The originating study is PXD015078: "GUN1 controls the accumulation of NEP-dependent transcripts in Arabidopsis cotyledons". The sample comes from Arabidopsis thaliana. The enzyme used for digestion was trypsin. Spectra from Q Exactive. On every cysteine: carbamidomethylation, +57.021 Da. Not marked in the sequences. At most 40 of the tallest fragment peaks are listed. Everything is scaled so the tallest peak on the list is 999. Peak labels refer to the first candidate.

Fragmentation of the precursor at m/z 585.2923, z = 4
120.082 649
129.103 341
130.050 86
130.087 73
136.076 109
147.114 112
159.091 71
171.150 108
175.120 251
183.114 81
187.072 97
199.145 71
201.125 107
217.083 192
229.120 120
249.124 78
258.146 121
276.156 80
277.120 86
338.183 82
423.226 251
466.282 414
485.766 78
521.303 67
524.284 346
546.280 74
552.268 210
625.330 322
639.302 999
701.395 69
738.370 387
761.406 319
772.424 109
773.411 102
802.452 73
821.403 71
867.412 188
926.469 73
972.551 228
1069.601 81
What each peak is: y5 = 639.302, Imm-F = 120.082, y6 = 738.370, y1-18 = 129.103, y3 = 423.226, y4 = 552.268, internal ES = 217.083, y7 = 867.412, b2 = 258.146, internal ID = 229.120, y1 = 147.114, internal ID-28 = 201.125, internal GE = 187.072, internal EF = 277.120, b9 = 1069.601, y2 = 276.156, internal EF-28 = 249.124, b8^2+ = 485.766, y1-17 = 130.087
Assignment: KENKIDELVESGEEVSEFEK, very strong
Elemental formula: C100H160N24O40; Explained intensity: 58%; Cleavages seen: 10 of 19; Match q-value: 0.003; Residues whose order the peaks leave open: K1-E2, N3-L8, E10-E13